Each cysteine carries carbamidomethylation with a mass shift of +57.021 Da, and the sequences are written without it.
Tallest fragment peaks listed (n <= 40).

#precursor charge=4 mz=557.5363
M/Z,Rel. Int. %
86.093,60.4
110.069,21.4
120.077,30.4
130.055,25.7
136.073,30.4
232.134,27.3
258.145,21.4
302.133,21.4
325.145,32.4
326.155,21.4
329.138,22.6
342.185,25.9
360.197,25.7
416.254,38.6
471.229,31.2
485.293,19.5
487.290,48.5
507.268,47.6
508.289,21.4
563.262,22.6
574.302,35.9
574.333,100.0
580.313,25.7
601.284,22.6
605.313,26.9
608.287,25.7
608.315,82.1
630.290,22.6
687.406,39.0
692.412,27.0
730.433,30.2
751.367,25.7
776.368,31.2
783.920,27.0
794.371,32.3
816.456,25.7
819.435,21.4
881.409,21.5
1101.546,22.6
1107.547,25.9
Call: QAAAFTASVQHVEAELSAQIR
Confidence: high, 90%
Mods: none
Elemental formula: C96H155N29O32
Calculated mass: 2226.1393 Da
Precursor mass error: -10.4 ppm
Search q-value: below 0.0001
Organism: Homo sapiens
Measured neutral mass: 2226.116 Da
Assignments:
110.069 → imm H
258.145 → internal-ASV
325.145 → b4-NH3
416.254 → y3
471.229 → b5-H2O
487.290 → y4
574.333 → y5
580.313 → y16 3+
687.406 → y6
783.920 → y14 2+
816.456 → y7
819.435 → y15 2+

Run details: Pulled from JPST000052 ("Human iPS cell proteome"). Sample from Homo sapiens. Tryptic digest of iPS cell lysate analysed by one-shot nano LC-MS/MS on meter-scale monolithic silica capillary columns with a TripleTOF 5600. The sample: strain: 201B7 (induced pluripotent stem cell line); material: cells. The peptides result from digestion with trypsin. The instrument used was TripleTOF 5600.